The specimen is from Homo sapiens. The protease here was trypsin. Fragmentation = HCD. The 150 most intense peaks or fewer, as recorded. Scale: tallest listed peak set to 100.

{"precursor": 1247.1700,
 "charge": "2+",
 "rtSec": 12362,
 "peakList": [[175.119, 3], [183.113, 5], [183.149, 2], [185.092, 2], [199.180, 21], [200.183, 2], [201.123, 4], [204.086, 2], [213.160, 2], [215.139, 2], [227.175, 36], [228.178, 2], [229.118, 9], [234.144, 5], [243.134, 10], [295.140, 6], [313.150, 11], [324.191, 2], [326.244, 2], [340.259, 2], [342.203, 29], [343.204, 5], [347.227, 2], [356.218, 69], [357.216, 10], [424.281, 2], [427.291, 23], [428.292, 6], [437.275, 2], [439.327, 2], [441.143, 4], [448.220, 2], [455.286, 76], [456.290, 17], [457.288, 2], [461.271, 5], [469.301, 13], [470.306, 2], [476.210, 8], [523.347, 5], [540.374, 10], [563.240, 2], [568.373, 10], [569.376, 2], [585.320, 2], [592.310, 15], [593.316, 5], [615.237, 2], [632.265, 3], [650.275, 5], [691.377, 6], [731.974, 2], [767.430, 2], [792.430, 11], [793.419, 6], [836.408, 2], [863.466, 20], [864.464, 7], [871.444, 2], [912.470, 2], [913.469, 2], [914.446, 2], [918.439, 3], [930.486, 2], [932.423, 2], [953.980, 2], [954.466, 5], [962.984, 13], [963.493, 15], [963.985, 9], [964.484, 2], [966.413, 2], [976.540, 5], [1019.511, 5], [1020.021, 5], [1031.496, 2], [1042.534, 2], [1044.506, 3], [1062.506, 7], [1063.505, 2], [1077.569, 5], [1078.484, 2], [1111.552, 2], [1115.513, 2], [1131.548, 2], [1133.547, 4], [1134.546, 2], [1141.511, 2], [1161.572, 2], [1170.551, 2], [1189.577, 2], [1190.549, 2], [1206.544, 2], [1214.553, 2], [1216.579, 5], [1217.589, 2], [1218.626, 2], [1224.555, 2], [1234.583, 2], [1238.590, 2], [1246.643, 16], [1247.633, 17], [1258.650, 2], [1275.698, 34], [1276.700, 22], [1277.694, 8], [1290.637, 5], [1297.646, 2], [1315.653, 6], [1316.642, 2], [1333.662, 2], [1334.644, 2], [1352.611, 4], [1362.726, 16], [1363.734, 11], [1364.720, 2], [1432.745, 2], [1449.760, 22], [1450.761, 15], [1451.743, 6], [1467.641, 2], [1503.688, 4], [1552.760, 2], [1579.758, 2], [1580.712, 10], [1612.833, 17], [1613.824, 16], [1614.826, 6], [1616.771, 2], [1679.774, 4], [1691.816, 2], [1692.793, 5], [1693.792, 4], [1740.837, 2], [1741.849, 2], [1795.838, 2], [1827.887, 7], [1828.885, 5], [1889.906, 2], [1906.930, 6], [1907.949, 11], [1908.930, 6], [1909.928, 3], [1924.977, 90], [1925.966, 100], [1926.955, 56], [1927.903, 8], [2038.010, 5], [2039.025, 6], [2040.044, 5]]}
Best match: LLEVIPSQYSSPTTIATVMNLSK isolated at M+1 90%
Modifications: none
Elemental formula: C111H186N26O36S
Calculated mass: 2491.3244 Da
Bond coverage: 17 of 22
Protein's organism: Homo sapiens
Neutral mass: 2492.325 Da (M+1 peak)
Explained peaks: 183.113 is int(TV-H2O) | 185.092 is int(PS) | 199.180 is a2 | 200.183 is a2 iso1 | 201.123 is int(TV) | 213.160 is int(VI) | 215.139 is int(TI) | 227.175 is b2 | 228.178 is b2 iso1 | 229.118 is int(EV) | 234.144 is y2 | 243.134 is int(LE) | 295.140 is int(PSQ-H2O) | 313.150 is int(PSQ) | 324.191 is int(LEV-H2O) | 342.203 is int(LEV) | 343.204 is int(LEV) iso1 | 347.227 is y3 | 356.218 is b3 | 427.291 is a4 | 428.292 is a4 iso1 | 437.275 is b4-H2O | 455.286 is b4 | 456.290 is b4 iso1 | 461.271 is y4 | 476.210 is int(PSQY) | 540.374 is a5 | 568.373 is b5 | 569.376 is b5 iso1 | 585.320 is int(PTTIAT) | 592.310 is y5 | 593.316 is y5 iso1 | 650.275 is int(PSQYSS) | 691.377 is y6 | 792.430 is y7 | 863.466 is y8 | 864.464 is y8 iso1 | 914.446 is y17 2+ | 953.980 is y18-H2O 2+ | 954.466 is y18-NH3 2+ | 962.984 is y18 2+ | 963.493 is y18 2+ iso1 | 976.540 is y9 | 1019.511 is y19 2+ | 1020.021 is y19 2+ iso1 | 1258.650 is y12-NH3 | 1275.698 is y12 | 1276.700 is y12 iso1 | 1277.694 is y12 iso2 | 1297.646 is b12-NH3 | 1362.726 is y13 | 1363.734 is y13 iso1 | 1432.745 is y14-NH3 | 1449.760 is y14 | 1450.761 is y14 iso1 | 1612.833 is y15 | 1613.824 is y15 iso1 | 1614.826 is y15 iso2 | 1827.887 is y17 | 1828.885 is y17 iso1 | 1906.930 is y18-H2O | 1907.949 is y18-NH3 | 1924.977 is y18 | 1925.966 is y18 iso1 | 1926.955 is y18 iso2